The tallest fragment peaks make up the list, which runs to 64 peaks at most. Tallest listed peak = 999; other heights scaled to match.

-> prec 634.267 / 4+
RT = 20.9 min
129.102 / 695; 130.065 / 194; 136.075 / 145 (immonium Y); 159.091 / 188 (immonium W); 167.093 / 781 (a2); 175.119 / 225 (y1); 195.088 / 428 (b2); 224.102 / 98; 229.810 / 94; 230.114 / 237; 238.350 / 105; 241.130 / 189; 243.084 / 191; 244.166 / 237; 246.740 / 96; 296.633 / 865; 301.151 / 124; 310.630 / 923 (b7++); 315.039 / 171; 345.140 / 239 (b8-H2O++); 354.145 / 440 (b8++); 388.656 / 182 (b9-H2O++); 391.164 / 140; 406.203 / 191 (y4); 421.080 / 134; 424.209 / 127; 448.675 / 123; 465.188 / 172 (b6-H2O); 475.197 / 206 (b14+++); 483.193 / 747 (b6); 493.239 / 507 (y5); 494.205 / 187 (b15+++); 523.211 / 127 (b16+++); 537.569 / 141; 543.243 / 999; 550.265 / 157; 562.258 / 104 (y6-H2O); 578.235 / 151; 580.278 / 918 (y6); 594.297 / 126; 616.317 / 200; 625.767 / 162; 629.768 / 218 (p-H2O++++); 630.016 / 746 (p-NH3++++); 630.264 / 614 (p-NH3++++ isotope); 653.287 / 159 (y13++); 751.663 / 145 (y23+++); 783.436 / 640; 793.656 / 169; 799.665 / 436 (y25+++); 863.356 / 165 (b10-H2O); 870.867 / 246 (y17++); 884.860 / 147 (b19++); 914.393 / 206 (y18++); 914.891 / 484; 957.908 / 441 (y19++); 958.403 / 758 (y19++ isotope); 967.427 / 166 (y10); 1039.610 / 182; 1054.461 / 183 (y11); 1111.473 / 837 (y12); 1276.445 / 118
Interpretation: HGSGSGHSSSYGQH[Carbamidomethyl]GSGSGWSSSSGR
ID confidence: high, 90%
Formula: C100H144N38O41
Calculated monoisotopic mass: 2533.0351 Da
Explained intensity: 62%
Bond coverage: 16 of 25
From protein: Hornerin (HRNR, Q86YZ3)
Protein's organism: Homo sapiens
Observed mass: 2533.039 Da

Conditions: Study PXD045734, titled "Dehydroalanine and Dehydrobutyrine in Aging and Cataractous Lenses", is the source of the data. Taxon: Homo sapiens. Sample conditions: material: lens fiber cells; extract: urea-insoluble fraction; lens region: cortex. Peptides were produced with trypsin as the protease. Instrument: Q Exactive, HCD.